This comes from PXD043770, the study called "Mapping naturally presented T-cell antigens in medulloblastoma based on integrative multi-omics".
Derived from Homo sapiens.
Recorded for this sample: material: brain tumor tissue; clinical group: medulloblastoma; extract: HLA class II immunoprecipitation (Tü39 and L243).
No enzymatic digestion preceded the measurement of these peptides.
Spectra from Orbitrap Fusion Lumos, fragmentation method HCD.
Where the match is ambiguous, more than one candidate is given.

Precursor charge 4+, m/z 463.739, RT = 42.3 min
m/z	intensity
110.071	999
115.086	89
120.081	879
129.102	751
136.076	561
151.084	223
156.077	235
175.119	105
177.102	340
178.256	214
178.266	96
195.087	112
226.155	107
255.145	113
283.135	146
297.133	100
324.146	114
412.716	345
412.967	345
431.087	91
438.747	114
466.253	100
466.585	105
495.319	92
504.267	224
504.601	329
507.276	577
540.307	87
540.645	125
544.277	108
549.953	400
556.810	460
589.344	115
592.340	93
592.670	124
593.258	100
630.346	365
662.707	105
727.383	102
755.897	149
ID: GFHGGHFVHMRGLPFR
Confidence in the match: 0.99
Other contenders: -
PTMs: none
Molecular formula: C86H122N28O17S
Backbone bonds with an ion: 10 of 15
Protein match: Heterogeneous nuclear ribonucleoprotein H3 (HNRNPH3, P31942)
Residues: 190-205
Taxon: Homo sapiens
Ion assignments: 110.071 is imm H, 120.081 is imm F, 175.119 is y1, 177.102 is a2, 195.087 is HG internal, 297.133 is b6²⁺, 324.146 is b3-H2O, 412.716 is y14⁴⁺, 412.967 is y14⁴⁺ iso1, 438.747 is y7²⁺, 466.253 is y11³⁺, 466.585 is y11³⁺ iso1, 504.267 is y13³⁺, 504.601 is y13³⁺ iso1, 507.276 is y8²⁺, 549.953 is y14³⁺, 556.810 is y9²⁺, 589.344 is y5, 593.258 is b6, 630.346 is y10²⁺, 727.383 is y12²⁺, 755.897 is y13²⁺